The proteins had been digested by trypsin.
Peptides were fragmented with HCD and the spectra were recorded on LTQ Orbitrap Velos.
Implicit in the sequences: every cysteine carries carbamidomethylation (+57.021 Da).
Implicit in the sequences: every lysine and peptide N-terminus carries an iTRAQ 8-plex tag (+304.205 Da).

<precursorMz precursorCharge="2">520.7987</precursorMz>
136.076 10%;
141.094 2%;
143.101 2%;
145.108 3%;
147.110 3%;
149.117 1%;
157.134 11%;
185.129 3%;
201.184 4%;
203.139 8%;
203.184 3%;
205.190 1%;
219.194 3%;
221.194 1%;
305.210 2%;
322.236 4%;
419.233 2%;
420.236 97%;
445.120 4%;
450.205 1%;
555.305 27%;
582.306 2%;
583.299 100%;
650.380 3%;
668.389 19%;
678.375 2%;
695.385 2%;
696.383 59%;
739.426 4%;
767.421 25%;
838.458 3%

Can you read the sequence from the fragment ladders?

Precursor m/z 520.7987, charge 2+, neutral mass 1039.583 Da.

b ladder as read from the N-terminus, with a proton (1.007) as the base:
b1 420.236: +419.229 = D with the terminal +304.21
b2 583.299: +163.063 = Y
b3 696.383: +113.084 = L/I
b4 767.421: +71.038 = A
b5 838.458: +71.037 = A
From the final b ion to the full peptide (MH+, water subtracted): 184.12 = a gap that could be A + L/I

These singly charged ions give only part of the sequence: DYLAA(184.12 Da). L = Leu or Ile.

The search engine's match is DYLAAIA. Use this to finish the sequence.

184.12 Da is IA, whose residues add up to 184.121.
Peptide mass: 1039.586 Da (calculated).

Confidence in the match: 0.90
Other possibilities: DYLAALA (confidence 0.10)
Assignments (top candidate): 136.076 [Imm-Y], 185.129 [y2-H2O], 203.139 [y2], 305.210 [whole tag], 419.233 [internal YLAA], 420.236 [b1], 555.305 [a2], 583.299 [b2], 668.389 [a3], 678.375 [b3-H2O], 696.383 [b3], 739.426 [a4], 767.421 [b4], 838.458 [b5]